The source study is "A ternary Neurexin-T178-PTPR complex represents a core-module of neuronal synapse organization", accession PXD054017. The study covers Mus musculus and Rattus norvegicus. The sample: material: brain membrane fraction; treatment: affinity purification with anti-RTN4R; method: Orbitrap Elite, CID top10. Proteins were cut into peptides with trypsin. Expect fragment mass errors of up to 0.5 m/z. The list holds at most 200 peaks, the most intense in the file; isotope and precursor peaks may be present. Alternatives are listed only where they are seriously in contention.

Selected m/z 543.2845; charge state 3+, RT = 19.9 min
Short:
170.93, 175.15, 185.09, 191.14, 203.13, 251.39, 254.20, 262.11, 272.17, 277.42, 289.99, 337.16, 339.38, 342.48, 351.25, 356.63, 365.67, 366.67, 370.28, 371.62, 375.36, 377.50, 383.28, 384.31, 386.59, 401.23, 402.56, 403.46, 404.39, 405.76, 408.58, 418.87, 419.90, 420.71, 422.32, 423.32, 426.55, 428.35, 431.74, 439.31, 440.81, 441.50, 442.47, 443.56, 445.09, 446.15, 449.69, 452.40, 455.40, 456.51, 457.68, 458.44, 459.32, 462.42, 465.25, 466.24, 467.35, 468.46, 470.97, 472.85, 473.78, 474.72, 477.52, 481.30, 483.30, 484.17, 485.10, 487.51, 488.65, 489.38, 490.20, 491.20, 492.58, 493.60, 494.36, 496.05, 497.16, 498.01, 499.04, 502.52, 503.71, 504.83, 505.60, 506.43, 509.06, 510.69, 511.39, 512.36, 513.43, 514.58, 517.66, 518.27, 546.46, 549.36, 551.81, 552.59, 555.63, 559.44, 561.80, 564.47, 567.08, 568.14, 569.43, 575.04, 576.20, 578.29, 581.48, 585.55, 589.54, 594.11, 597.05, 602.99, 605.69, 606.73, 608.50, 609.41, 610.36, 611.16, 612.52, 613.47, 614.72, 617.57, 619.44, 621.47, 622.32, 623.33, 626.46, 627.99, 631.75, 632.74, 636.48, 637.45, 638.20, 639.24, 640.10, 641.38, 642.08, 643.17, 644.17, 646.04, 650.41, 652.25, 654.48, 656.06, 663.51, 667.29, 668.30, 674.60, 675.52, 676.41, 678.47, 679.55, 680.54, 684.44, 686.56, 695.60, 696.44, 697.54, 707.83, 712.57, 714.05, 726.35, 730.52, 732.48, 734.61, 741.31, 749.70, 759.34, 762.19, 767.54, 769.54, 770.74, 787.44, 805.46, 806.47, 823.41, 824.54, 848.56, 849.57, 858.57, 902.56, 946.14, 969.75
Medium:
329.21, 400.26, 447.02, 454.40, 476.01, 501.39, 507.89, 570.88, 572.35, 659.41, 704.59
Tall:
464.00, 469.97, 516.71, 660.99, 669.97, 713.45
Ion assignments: y(3) +PGR at 329.21; y(4) +A at 400.26; y(5) +T at 501.39; y(6) +A at 572.35; y(7) +S at 659.41; y(11)++ at 570.88; y(12)++ +T at 621.47; y(13)++ +P at 669.97; y(13)+++ at 447.02; y(14)++ +S at 713.45; y(14)+++ at 476.01; b(2) +TT at 203.13; y(13)-H2O++ at 660.99; y(14)-H2O++ at 704.59; b(3)-H2O at 272.17; y(4) iso1 at 401.23; y(5) iso1 at 502.52
Hits:
1) TTSPTPK[Carbamidomethyl]QASATAPGR	70%
Neutral mass: 1626.832 Da